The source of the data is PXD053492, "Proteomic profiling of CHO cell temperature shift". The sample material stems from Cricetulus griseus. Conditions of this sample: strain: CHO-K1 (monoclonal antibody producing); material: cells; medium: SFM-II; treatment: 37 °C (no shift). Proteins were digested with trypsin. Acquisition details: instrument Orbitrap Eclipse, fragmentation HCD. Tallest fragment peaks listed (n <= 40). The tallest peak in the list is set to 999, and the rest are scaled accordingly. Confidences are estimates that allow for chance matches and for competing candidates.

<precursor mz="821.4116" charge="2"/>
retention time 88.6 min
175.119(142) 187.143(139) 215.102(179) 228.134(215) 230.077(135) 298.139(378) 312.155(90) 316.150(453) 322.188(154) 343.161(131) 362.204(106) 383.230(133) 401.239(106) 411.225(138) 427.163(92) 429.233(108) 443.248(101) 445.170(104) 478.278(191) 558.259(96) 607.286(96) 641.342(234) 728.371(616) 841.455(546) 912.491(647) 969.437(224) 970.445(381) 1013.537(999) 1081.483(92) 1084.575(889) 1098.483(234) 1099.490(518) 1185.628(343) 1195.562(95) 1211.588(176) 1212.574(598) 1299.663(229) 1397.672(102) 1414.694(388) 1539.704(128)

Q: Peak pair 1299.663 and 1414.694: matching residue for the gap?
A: The gap amounts to 115.031; the matching residue is aspartate (D) at residue mass 115.027.

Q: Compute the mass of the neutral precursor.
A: Using (m/z − 1.00728) × 2, the mass is 1640.809 Da.

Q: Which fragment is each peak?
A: 175.119 y1, 322.188 y2, 478.278 y4, 641.342 y5, 728.371 y6, 841.455 y7, 912.491 y8, 1013.537 y9, 1084.575 y10, 1185.628 y11, 1299.663 y12, 1414.694 y13, 228.134 b2, 343.161 b3, 1397.672 y13-NH3, 230.077 int. ND, 445.170 int. NDNT

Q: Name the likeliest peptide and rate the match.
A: INDNTATALSYGVFR
How sure: confident

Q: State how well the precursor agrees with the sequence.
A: m/z calculated: 821.4152. Resulting error: -4.4 ppm.

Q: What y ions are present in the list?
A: y1, y2, y4, y5, y6, y7, y8, y9, y10, y11, y12 and y13.